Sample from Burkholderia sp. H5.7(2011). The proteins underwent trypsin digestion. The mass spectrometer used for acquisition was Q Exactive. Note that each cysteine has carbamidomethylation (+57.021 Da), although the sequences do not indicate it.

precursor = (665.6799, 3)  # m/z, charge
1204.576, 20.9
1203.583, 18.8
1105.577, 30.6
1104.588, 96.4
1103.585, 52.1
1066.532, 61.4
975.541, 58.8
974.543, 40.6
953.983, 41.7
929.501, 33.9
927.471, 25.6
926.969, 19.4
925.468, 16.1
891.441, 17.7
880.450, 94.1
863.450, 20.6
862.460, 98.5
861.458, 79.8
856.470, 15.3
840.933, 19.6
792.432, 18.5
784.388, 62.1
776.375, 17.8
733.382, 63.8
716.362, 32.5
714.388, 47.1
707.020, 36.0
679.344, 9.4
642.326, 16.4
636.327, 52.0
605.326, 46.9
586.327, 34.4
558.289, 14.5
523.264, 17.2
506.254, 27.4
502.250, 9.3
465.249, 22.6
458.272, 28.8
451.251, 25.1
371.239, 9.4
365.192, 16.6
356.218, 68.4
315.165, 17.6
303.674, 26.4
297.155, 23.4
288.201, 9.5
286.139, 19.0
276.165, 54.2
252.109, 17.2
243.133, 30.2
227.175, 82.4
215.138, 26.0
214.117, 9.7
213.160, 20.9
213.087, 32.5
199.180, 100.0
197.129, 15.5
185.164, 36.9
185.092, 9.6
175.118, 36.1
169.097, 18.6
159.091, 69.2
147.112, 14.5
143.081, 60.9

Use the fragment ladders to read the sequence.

In neutral form, the 3+ precursor at m/z 665.6799 has a mass of 1994.018 Da.

y ions in order from the C-terminus, measured from water plus a proton (19.018):
y1 175.118: +156.100 = R
y2 276.165: +101.047 = T
y4 506.254: +230.089 = a gap (could be E + T, or M + V, in either order)
y5 605.326: +99.072 = V
y6 733.382: +128.056 = Q
y7 880.450: +147.068 = F
y8 1066.532: +186.082 = W
y9 1203.583: +137.051 = H
Spacing between the final y ion and MH+: 791.44 = a gap of unknown composition

b fragments, read from the N-terminus, starting with one proton (1.007):
b2 143.081: +142.074 = a mass that would fit A + A
b3 214.117: +71.036 = A
b4 315.165: +101.048 = T
b? 679.344: +364.179 = a gap of unknown composition
b? 792.432: +113.088 = L/I
b? 929.501: +137.069 = H

Together the steps give <142.074>AT<364.179>LHWFQV<230.089>TR, with each open stretch written as its mass. L = Leu or Ile.

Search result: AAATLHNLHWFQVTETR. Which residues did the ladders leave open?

AA weighs 142.074, for the gap of 142.074.
LHN weighs 364.186, for the gap of 364.179.
TE weighs 230.090, for the gap of 230.089.
The peptide's calculated mass is 1994.012 Da.

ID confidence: firm, 99%
Ion assignments: 880.450 is y7 | 159.091 is immonium W | 733.382 is y6 | 784.388 is y12++ | 1066.532 is y8 | 143.081 is b2 | 276.165 is y2 | 605.326 is y5 | 953.983 is y16-NH3++ | 175.118 is y1 | 929.501 is b9 | 716.362 is y6-NH3 | 506.254 is y4 | 927.471 is y15++ iso1 | 297.155 is b4-H2O | 465.249 is b9++ | 1204.576 is y9 iso1 | 840.933 is y13++ | 926.969 is y15++ | 1203.583 is y9 | 792.432 is b8 | 891.441 is y14++ | 315.165 is b4 | 365.192 is internal-LHN | 558.289 is b10++ | 214.117 is b3 | 679.344 is b7 | 502.250 is internal-HNLH
Likely also present: ILEIFQQSPVR [z=2] - 227.175 is b2 | 356.218 is b3 | 371.239 is y3 | 458.272 is y4 | 586.327 is y5 | 714.388 is y6 | 861.458 is y7 | 974.543 is y8 | 1103.585 is y9